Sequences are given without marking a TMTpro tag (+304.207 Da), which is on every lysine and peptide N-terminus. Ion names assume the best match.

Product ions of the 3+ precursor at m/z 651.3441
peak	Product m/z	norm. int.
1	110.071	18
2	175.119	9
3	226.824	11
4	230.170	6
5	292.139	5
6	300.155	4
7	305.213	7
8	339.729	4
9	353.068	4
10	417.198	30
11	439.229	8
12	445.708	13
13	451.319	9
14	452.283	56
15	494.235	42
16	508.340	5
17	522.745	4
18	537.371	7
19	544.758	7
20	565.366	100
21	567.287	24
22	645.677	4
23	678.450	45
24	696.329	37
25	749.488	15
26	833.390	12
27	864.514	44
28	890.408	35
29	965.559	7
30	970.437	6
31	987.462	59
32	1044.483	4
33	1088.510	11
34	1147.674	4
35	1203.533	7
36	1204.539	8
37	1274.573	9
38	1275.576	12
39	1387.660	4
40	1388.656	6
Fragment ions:
- 175.119: y1
- 439.229: y3
- 567.287: y4
- 696.329: y5
- 833.390: y6
- 417.198: y6++
- 890.408: y7
- 445.708: y7++
- 987.462: y8
- 494.235: y8++
- 1088.510: y9
- 544.758: y9++
- 1203.533: y10
- 1274.573: y11
- 1387.660: y12
- 452.283: b1
- 565.366: b2
- 678.450: b3
- 749.488: b4
- 864.514: b5
- 965.559: b6
- 970.437: y8-NH3
- 537.371: a2
- 292.139: int(PGH)
- 300.155: int(IAD)
- 110.071: immonium H
- 305.213: whole tag
- 1204.539: y10 isotope
- 1275.576: y11 isotope
- 1388.656: y12 isotope
Sequence: FIIADTPGHEQYTR (0.99)
PTMs: only the fixed ones; Molecular formula: C82[13C]7H135N21[15N]2O26; Monoisotopic mass: 1951.0124 Da; Matched intensity: 92%; Cleavages seen: 12 of 13; Precursor neutral mass: 1951.010 Da; Order not fixed by the main ion series: Y12-T13

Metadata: The proteins were cleaved with trypsin. The data come from Orbitrap Fusion Lumos.